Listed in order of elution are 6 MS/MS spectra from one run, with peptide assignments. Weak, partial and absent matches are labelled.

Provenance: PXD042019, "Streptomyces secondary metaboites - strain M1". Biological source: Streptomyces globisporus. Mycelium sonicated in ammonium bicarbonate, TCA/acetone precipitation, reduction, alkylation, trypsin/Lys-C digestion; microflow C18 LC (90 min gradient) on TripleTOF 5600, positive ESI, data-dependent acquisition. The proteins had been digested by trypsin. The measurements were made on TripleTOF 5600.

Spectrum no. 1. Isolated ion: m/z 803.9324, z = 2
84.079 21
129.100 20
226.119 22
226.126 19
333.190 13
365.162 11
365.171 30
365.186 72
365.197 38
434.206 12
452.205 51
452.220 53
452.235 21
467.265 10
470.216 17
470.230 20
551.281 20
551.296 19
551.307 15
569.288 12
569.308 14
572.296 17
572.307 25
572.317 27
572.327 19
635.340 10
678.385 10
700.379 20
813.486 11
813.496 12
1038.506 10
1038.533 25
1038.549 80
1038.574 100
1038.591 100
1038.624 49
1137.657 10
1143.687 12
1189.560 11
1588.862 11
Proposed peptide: no peptide assigned
Neutral mass: 1605.850 Da

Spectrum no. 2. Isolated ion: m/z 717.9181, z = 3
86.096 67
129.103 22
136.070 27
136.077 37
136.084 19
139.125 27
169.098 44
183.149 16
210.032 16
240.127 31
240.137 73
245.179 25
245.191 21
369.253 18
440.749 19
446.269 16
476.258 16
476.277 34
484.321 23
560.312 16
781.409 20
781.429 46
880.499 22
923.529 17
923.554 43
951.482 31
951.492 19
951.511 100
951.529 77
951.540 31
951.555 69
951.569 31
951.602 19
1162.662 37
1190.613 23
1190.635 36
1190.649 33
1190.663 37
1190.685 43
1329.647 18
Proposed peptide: no confident match
Neutral mass: 2150.732 Da

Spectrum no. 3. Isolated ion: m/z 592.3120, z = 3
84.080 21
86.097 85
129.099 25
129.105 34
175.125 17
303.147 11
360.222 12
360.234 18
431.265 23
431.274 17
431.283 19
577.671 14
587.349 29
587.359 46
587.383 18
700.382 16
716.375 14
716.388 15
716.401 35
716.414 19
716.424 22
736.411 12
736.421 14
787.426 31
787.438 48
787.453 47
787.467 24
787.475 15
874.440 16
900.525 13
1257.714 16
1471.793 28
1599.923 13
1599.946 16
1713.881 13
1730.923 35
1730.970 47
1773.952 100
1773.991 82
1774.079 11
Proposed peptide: FLDALAGVSDPEEKRK [weak, 40%]; alternatively YARTHGPFTAARAAER [very weak, 10%]
More than one sequence is compatible with the scan.
Neutral mass: 1773.914 Da
Interpreted peaks, taking the likeliest candidate:
84.080 21 immonium K-NH3
86.097 85 immonium L/I
129.099 25 ?
129.105 34 ?
175.125 17 ?
303.147 11 ?
360.222 12 ?
360.234 18 ?
431.265 23 ?
431.274 17 ?
431.283 19 ?
577.671 14 ?
587.349 29 ?
587.359 46 ?
587.383 18 ?
700.382 16 y13++
716.375 14 ?
716.388 15 ?
716.401 35 ?
716.414 19 ?
716.424 22 ?
736.411 12 ?
736.421 14 ?
787.426 31 ?
787.438 48 b8
787.453 47 ?
787.467 24 ?
787.475 15 ?
874.440 16 ?
900.525 13 ?
1257.714 16 ?
1471.793 28 ?
1599.923 13 ?
1599.946 16 ?
1713.881 13 ?
1730.923 35 ?
1730.970 47 ?
1773.952 100 ?
1773.991 82 ?
1774.079 11 ?

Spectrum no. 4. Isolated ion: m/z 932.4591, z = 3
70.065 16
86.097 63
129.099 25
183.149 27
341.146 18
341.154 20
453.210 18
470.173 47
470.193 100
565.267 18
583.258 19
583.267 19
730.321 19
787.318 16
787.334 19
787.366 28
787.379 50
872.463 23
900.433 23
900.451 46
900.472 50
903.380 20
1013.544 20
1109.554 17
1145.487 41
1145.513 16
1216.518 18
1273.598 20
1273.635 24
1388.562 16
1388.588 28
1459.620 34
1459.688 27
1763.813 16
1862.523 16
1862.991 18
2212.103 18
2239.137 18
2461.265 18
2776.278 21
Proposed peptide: unknown
Neutral mass: 2794.355 Da

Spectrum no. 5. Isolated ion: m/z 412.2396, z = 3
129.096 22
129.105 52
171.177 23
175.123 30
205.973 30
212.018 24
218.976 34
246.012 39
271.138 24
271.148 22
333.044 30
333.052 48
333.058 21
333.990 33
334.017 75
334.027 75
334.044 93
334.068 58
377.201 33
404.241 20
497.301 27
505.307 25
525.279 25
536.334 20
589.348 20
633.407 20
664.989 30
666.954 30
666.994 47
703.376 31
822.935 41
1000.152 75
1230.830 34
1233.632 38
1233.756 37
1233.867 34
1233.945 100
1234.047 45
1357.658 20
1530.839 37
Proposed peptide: YIRVTPMKAR [weak, 60%]
Neutral mass: 1233.697 Da
Interpreted peaks:
129.096 22 ?
129.105 52 ?
171.177 23 ?
175.123 30 ?
205.973 30 ?
212.018 24 ?
218.976 34 ?
246.012 39 ?
271.138 24 ?
271.148 22 ?
333.044 30 ?
333.052 48 ?
333.058 21 ?
333.990 33 ?
334.017 75 ?
334.027 75 ?
334.044 93 ?
334.068 58 ?
377.201 33 ?
404.241 20 ?
497.301 27 ?
505.307 25 ?
525.279 25 ?
536.334 20 y9++
589.348 20 ?
633.407 20 ?
664.989 30 ?
666.954 30 ?
666.994 47 ?
703.376 31 ?
822.935 41 ?
1000.152 75 ?
1230.830 34 ?
1233.632 38 ?
1233.756 37 ?
1233.867 34 ?
1233.945 100 ?
1234.047 45 ?
1357.658 20 ?
1530.839 37 ?

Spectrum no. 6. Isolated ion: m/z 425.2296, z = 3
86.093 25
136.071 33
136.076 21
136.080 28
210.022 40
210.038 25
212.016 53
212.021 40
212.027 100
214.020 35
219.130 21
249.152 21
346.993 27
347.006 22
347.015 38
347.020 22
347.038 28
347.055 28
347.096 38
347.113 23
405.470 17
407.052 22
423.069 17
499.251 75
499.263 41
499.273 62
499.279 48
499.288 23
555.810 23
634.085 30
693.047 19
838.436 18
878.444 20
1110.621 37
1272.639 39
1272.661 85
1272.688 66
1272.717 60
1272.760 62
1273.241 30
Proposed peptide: no confident match
Neutral mass: 1272.667 Da